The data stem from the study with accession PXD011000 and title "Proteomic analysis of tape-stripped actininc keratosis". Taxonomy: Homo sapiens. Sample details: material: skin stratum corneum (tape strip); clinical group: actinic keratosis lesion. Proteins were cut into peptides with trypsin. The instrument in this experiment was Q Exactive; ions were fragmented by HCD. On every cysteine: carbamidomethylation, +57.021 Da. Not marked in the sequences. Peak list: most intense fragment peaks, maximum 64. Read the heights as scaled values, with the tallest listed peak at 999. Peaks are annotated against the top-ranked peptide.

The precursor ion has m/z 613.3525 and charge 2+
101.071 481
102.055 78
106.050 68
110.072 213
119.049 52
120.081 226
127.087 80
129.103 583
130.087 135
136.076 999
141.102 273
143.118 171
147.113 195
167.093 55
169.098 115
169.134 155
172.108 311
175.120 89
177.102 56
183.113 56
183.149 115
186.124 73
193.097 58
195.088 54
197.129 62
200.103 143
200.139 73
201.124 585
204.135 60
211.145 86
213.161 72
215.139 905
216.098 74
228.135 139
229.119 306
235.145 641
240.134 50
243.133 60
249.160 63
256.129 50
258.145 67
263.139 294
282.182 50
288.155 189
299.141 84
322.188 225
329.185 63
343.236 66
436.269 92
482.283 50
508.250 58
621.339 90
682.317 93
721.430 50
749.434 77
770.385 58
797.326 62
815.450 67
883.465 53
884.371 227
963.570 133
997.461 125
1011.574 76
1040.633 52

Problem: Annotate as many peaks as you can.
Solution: 215.14: y2 | 343.24: y3 | 721.43: y7 | 963.57: y9 | 482.28: y9(2+) | 263.14: b2 | 770.39: b7 | 883.47: b8 | 1011.57: b9 | 197.13: y2-H2O | 235.15: a2 | 436.27: internal HGLK | 102.06: immonium E | 110.07: immonium H | 136.08: immonium Y

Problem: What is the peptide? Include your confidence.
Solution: YVLEAHGLKPV (confident, 98%)

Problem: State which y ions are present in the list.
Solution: y2, y3, y7 and y9.

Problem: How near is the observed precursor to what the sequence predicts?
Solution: The m/z should be 613.3506 in theory, so the error is +3.1 ppm.

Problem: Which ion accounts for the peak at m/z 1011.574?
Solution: Ion b9 is the peak at m/z 1011.574: the first 9 residues (YVLEAHGLK), charge 1+.